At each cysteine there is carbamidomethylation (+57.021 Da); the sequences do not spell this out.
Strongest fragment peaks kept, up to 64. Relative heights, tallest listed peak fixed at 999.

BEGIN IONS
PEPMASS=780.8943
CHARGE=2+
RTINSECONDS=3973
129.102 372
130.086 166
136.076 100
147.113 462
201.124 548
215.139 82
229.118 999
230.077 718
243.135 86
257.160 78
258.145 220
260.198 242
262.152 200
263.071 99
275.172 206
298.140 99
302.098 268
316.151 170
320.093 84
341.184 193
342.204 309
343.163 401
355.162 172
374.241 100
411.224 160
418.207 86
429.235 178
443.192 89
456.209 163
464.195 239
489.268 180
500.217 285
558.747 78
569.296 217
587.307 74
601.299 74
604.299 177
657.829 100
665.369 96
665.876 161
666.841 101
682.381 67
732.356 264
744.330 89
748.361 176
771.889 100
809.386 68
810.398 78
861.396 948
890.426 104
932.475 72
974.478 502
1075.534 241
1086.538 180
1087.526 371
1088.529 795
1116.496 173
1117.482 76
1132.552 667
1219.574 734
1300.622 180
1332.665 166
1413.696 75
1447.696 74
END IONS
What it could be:
* IDLSGTIEQDDVQK: 0.99
PTMs: none
Chemical formula: C65H109N17O27
Intensity explained: 62%
Backbone bonds with an ion: 13 of 13
Precursor neutral mass: 1559.774 Da
Matched peaks:
y1: 147.113
y2: 275.172
y3: 374.241
y4: 489.268
y5: 604.299
y6: 732.356
y7: 861.396
y8: 974.478
y9: 1075.534
y10: 1132.552
y11: 1219.574
y12: 1332.665
y12++: 666.841
y13: 1447.696
b2: 229.118
b3: 342.204
b4: 429.235
b6: 587.307
y1-H2O: 129.102
y1-NH3: 130.086
y2-H2O: 257.160
y2-NH3: 258.145
y12-H2O++: 657.829
b4-H2O: 411.224
b6-H2O: 569.296
b7-H2O: 682.381
a2: 201.124
precursor-H2O++: 771.889
int TI: 215.139
int IE: 243.135
int DLS-H2O: 298.140
int DLS: 316.151
int DVQ: 343.163

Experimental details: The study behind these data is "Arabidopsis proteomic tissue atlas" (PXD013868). The sample under study is from Arabidopsis thaliana. Atlas of the proteome and phosphoproteome of 30 tissues of Arabidopsis thaliana Col-0, with protein complex profiling by size-exclusion chromatography in leaf, flower and root, and a seed protein chase experiment with cycloheximide or MG132 over 8 to 24 h. Each sample was deeply fractionated offline, so runs are fractions of samples. Experimental condition: strain: Columbia-0; genotype: wild type. The protein sample was treated with trypsin for digestion. For these measurements the instrument was Q Exactive HF and fragmentation was done by HCD.